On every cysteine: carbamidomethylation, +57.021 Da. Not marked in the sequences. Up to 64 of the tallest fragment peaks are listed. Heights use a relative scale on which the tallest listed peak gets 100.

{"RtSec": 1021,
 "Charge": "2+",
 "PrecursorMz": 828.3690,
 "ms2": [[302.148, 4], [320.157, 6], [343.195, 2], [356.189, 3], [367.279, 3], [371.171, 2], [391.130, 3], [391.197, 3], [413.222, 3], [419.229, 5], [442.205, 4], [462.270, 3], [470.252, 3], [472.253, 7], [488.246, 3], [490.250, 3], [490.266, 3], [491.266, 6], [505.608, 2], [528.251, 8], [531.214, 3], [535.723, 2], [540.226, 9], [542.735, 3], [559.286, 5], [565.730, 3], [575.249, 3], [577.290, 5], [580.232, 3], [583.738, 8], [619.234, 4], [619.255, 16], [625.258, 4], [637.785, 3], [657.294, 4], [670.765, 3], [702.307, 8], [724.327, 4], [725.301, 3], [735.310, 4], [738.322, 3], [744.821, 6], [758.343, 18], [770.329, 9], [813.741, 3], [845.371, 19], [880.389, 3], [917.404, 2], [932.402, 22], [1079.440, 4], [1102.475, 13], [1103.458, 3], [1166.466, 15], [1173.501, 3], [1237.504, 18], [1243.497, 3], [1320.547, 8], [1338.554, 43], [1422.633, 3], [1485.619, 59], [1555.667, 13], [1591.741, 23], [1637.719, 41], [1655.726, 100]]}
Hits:
* VAFTASM[+15.9949]SSTEDTHR (prob. 99%)
Calculated mass: 1654.7257 Da
Error: -1.4 ppm
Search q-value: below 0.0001
Source protein: Complement C1q-like protein 2 (LOC113079181, A0A6P6NG75)
Residues: 74-88
Assignments: 413.222 y3+; 528.251 y4+; 657.294 y5+; 758.343 y6+; 845.371 y7+; 932.402 y8+; 1079.440 y9+; 540.226 y9++; 1166.466 y10+; 583.738 y10++; 1237.504 y11+; 619.255 y11++; 1338.554 y12+; 1485.619 y13+; 419.229 b4+; 490.266 b5+; 577.290 b6+; 724.327 b7+; 1243.497 b12+; 531.214 y9-H2O++; 1102.475 y10-CH4SO+; 1173.501 y11-CH4SO+; 1320.547 y12-H2O+; 770.329 y14-NH3++; 472.253 b5-H2O+; 559.286 b6-H2O+; 880.389 b9-H2O+; 462.270 a5+; 1655.726 precursor+; 302.148 int. AFT-H2O; 320.157 int. AFT; 391.197 int. AFTA

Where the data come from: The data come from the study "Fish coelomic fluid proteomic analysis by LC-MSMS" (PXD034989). The proteins were cleaved with trypsin. Measured on timsTOF Pro.